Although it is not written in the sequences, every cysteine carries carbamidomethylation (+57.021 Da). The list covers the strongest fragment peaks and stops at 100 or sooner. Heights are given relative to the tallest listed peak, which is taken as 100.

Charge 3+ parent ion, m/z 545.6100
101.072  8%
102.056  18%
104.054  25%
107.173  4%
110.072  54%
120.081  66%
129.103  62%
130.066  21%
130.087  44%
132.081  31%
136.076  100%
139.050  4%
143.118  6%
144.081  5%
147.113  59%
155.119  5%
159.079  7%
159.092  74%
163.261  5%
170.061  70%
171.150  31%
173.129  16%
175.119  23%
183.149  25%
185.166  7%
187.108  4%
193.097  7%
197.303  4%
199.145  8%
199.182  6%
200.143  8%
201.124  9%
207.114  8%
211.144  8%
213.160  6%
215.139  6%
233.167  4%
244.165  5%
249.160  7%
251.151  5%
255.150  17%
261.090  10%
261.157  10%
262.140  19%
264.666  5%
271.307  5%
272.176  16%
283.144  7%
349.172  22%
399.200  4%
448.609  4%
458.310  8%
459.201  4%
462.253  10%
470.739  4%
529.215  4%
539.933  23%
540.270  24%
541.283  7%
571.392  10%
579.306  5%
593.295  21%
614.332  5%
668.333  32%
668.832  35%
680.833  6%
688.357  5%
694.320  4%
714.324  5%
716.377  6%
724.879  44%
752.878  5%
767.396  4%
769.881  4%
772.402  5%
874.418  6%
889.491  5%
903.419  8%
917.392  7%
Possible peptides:
#1 WLNRTELEMLSDK | firm, 99%
Modified residues: none
Molecular formula: C71H115N19O23S
Share of listed intensity explained: 41%
Backbone bonds with an ion: 7 of 12
From protein: Utrophin (UTRN, P46939)
Protein positions: 2138-2150
Species: Homo sapiens
Order not shown by the fragments: N3-E8
Assigned peaks: W immonium = 159.092 | y_1-H2O = 129.103 | y_1 = 147.113 | y_1-NH3 = 130.087 | y_12²⁺ = 724.879 | y_11²⁺ M+1 = 668.832 | y_11²⁺ = 668.333 | M immonium = 104.054 | parent-NH3³⁺ M+1 = 540.270 | parent-NH3³⁺ = 539.933 | y_3 = 349.172 | y_5 = 593.295 | y_2 = 262.140 | E immonium = 102.056 | a_2 = 272.176 | y_4 = 462.253

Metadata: Taxon: Homo sapiens. Sample details: material: cells; extract: HLA class I bound peptides (immunoprecipitation); fraction: SCX fraction 3. Peptides were fragmented with HCD.